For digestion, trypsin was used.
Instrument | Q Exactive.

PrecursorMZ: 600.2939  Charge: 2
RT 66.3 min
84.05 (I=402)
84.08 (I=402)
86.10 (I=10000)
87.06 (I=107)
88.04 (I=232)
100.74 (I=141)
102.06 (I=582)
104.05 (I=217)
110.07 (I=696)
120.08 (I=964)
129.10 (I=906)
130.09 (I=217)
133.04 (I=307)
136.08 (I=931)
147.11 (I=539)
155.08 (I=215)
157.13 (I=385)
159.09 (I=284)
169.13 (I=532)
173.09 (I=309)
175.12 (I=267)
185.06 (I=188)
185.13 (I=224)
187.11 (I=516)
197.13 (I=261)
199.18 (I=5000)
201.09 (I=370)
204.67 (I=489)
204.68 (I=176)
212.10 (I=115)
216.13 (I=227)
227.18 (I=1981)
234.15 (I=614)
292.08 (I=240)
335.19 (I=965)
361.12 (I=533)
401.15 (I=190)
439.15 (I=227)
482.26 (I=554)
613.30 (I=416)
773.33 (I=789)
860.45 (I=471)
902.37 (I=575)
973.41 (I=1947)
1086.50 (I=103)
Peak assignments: {"y1": 147.11, "y2": 234.15, "y3": 335.19, "y4": 482.26, "y5": 613.30, "y6": 773.33, "y7": 902.37, "y8": 973.41, "y9": 1086.50, "b2": 227.18, "y1-H2O": 129.10, "y1-NH3": 130.09, "y2-H2O": 216.13, "a2": 199.18, "int(LA-CO)": 157.13, "int(AE-CO)": 173.09, "int(LA)": 185.13, "int(AE)": 201.09, "int(C[Carbamidomethyl]M)": 292.08, "int(AEC[Carbamidomethyl])": 361.12, "int(C[Carbamidomethyl]MF)": 439.15, "immonium E-H2O": 84.05, "immonium K-NH3": 84.08, "immonium L/I": 86.10, "immonium E": 102.06, "immonium M": 104.05, "immonium F": 120.08, "immonium C(cam)": 133.04}
Best hit: ILAEC[Carbamidomethyl]MFTSK (99%)
Share of listed intensity explained: 84% | Precursor neutral mass: 1198.573 Da | Stretches of unproven order: none